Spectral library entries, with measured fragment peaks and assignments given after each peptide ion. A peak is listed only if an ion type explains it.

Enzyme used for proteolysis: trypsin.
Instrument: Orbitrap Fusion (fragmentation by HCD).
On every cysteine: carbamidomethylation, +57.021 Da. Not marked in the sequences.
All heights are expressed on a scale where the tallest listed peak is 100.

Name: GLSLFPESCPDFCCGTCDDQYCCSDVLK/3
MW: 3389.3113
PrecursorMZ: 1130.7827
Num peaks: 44
147.112 17 y1
240.134 5 b3-H2O
258.144 10 b3
260.196 20 y2
343.233 7 a4
353.218 26 b4-H2O
359.265 7 y3
371.228 17 b4
474.290 7 y4
490.302 40 a5
500.286 30 b5-H2O
518.297 91 b5
522.727 4 y8^2
561.324 11 y5
721.355 12 y6
744.392 18 b7
781.799 9 y12^2
813.411 4 b8-H2O
831.424 18 b8
832.322 9 y13^2
860.833 15 y14^2
881.385 33 y7
940.848 20 y15^2
973.444 8 b9-H2O
991.455 49 b9
1020.863 26 y16^2
1044.447 24 y8
1094.404 5 y17^2
1094.899 10 y17^2 M+1
1124.776 6 prec-H2O^3
1172.505 6 y9
1191.931 7 y19-NH3^2
1200.438 53 y19^2
1200.939 89 y19^2 M+1
1203.535 5 b11
1280.453 17 y20^2
1287.534 5 y10
1323.972 16 y21^2
1350.604 15 b12
1402.563 12 y11
1428.008 8 y23-H2O^2
1428.513 26 y23-NH3^2
1437.017 100 y23^2
1562.584 6 y12
ID confidence: 99%

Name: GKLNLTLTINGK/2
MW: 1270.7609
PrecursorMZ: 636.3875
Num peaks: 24
129.102 100 y1-H2O
147.113 9 y1
169.097 10 b2-NH3
186.123 69 b2
187.107 16 y2-NH3
204.134 18 y2
281.197 40 b3-H2O
299.208 36 b3
301.151 13 y3-NH3
318.177 41 y3
341.218 17 int(LNL)
396.224 12 b4-NH3
413.250 11 b4
431.262 13 y4
498.339 9 a5
526.336 10 b5
532.308 35 y5
627.379 15 b6
645.393 15 y6
746.439 59 y7
859.522 20 y8
973.566 58 y9
1069.631 12 y10-NH3
1086.651 47 y10
ID confidence: 99%